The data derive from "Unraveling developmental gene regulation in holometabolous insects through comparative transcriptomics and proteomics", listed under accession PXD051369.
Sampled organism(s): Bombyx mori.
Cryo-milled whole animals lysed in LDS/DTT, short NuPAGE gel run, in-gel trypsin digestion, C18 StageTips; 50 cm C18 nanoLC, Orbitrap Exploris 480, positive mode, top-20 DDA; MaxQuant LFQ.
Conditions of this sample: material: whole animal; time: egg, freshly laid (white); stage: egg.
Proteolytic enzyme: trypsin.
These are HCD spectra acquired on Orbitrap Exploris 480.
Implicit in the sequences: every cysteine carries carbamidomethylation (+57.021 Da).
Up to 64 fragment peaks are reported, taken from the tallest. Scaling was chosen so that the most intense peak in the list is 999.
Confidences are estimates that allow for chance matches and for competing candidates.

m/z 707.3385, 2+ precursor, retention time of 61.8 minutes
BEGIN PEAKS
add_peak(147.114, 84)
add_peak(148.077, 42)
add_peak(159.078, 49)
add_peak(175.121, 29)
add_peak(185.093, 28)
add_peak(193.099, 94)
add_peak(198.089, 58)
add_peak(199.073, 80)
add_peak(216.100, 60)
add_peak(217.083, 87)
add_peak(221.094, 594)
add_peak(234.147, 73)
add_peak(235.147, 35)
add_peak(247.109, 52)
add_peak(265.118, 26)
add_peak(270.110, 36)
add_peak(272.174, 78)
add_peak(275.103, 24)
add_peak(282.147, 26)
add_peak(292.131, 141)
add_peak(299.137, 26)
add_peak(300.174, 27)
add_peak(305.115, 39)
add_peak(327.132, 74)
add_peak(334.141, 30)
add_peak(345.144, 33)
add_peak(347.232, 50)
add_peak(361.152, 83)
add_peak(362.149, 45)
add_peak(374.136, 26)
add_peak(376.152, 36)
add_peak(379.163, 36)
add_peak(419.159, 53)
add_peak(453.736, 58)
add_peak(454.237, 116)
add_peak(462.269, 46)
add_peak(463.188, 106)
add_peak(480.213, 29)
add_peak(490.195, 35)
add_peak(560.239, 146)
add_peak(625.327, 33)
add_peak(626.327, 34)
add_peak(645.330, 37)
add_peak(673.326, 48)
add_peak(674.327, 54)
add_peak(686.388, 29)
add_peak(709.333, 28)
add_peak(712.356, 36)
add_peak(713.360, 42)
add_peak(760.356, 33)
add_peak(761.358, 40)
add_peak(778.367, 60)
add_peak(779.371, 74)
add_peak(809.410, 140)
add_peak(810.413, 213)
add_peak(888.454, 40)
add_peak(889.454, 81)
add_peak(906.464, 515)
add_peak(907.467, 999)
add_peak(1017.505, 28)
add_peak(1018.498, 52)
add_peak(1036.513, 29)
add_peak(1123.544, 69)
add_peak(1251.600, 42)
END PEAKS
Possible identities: {"YGASEPPSYDLSK": "very likely"}
PTMs: none; Formula: C63H92N14O23; Theoretical neutral mass: 1412.6460 Da; Explained intensity: 45%; Bond coverage: 10 of 12; Protein match: Egg-specific protein (693022, Q17219); Protein positions: 477-489; Species: Bombyx mori; Observed mass: 1412.662 Da
Labelled peaks: 147.114 y1+ | 234.147 y2+ | 347.232 y3+ | 625.327 y5+ | 712.356 y6+ | 809.410 y7+ | 906.464 y8+ | 453.736 y8++ | 221.094 b2+ | 292.131 b3+ | 379.163 b4+ | 888.454 y8-H2O+ | 1017.505 y9-H2O+ | 361.152 b4-H2O+ | 490.195 b5-H2O+ | 193.099 a2+ | 198.089 int. GAS-H2O | 216.100 int. GAS | 282.147 int. PPS | 345.144 int. GASE | 463.188 int. PSYD | 560.239 int. PPSYD | 673.326 int. PPSYDL